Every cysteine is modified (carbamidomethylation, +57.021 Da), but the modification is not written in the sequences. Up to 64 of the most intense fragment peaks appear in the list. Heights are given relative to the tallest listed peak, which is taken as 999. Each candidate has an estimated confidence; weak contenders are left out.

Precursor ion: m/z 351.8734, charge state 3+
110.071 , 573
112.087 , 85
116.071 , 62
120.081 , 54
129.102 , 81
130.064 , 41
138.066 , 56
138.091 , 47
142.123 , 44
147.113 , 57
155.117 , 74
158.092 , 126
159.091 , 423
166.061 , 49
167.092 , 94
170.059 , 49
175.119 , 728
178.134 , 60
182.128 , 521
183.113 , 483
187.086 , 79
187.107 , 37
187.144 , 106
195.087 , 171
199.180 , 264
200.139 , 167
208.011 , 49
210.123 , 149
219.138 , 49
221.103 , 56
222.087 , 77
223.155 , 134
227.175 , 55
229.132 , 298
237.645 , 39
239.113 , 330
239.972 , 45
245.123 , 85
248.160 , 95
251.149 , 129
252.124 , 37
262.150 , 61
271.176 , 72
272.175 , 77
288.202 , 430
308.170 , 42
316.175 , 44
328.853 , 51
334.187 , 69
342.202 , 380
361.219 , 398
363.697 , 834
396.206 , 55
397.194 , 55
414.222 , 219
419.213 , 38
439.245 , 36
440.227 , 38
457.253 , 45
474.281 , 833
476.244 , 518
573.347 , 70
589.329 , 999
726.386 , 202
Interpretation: ILTHLDVSR
P(correct): 0.99
PTMs: none
Error: +0.5 ppm
Share of listed intensity explained: 50%
Bonds covered: 7 of 8
Observed mass: 1052.598 Da
Order not fixed by the main ion series: none
Ions assigned: 110.07 [imm(H)], 112.09 [imm(R-17)], 158.09 [y1-17], 175.12 [y1], 187.11 [int. VS], 199.18 [a2], 221.10 [int. TH-18], 223.16 [int. HL-28], 227.18 [b2], 239.11 [int. TH], 245.12 [y2-17], 251.15 [int. HL], 262.15 [y2], 361.22 [y3], 363.70 [y6^2], 414.22 [y7^2], 476.24 [y4], 589.33 [y5], 726.39 [y6]

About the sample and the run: The protease used was trypsin. The spectra come from Q Exactive, and fragmentation was by HCD.